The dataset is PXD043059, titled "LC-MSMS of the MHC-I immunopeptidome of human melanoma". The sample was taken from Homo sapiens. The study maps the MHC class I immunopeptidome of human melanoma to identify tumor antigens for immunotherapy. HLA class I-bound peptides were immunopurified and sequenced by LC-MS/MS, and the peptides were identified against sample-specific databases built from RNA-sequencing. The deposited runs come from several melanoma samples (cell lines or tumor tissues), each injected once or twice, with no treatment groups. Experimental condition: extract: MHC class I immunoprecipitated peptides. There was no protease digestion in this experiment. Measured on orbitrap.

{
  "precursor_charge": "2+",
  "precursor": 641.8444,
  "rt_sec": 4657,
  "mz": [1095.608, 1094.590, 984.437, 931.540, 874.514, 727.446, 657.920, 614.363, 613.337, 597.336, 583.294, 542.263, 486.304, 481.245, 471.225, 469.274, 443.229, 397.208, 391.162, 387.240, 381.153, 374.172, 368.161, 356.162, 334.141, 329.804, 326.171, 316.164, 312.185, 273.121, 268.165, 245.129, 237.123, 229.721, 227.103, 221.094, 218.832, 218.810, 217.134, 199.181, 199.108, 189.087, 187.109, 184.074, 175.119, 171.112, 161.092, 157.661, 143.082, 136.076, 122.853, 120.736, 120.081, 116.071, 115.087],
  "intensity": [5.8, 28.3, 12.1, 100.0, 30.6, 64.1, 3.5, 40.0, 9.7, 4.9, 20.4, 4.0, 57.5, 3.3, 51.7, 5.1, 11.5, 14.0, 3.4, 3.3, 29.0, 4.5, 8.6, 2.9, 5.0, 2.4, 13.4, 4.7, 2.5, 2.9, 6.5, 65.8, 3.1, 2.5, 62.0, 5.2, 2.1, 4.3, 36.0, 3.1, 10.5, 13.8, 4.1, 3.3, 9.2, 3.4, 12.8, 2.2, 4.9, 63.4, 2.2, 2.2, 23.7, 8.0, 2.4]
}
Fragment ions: 931.540 (y8); 727.446 (y6); 136.076 (imm(Y)); 486.304 (y4); 614.363 (y5); 874.514 (y7); 1094.590 (y9); 120.081 (imm(F)); 189.087 (b2); 161.092 (a2); 175.119 (y1); 368.161 (YGF internal); 221.094 (YG internal); 469.274 (y4-NH3); 334.141 (b3-H2O); 597.336 (y5-NH3); 391.162 (b4-H2O); 481.245 (YGFL internal)
Leading candidate: STYGFLQPLTR 99%
Matched intensity: 53%
Cleavages seen: 7 of 10
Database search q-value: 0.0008
Source protein: Zinc finger protein 318 (ZNF318, Q5VUA4)
Taxon: Homo sapiens
Observed mass: 1281.674 Da
Order not shown by the fragments: S1-T2, P8-T10